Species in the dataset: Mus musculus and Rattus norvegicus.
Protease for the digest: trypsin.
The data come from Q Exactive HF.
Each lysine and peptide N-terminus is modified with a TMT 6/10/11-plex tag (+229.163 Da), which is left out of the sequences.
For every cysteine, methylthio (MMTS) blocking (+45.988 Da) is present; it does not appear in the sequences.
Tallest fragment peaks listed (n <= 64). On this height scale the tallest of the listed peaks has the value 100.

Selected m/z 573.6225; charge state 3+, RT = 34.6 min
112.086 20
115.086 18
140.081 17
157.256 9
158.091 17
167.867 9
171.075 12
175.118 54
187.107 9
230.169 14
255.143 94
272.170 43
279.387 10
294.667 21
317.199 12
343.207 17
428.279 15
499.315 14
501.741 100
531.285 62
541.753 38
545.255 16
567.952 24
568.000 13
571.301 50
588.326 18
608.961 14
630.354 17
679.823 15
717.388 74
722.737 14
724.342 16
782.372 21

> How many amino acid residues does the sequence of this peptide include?
Length: 14 residues.

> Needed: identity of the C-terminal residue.
Residue: arginine (R).

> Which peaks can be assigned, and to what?
y1 175.118, y2 272.170, y3 343.207, y5 531.285, y6 630.354, y7 717.388, b1 317.199, b3 588.326, b3^2+ 294.667, b7^2+ 501.741, b8^2+ 545.255, b12^2+ 724.342, y1-17 158.091, y2-17 255.143, b3-17 571.301, b11-18^2+ 679.823, precursor-17^3+ 567.952, SV internal 187.107, imm(R-17) 112.086, cleaved tag 230.169

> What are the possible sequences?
{"SRDQGNDSVSTAPR": "99%"}

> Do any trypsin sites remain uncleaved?
1 missed, following R2.

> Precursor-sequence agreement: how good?
theoretical_mz=573.6255; error=-5.2 ppm.

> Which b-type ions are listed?
b1, b3, b7, b8 and b12.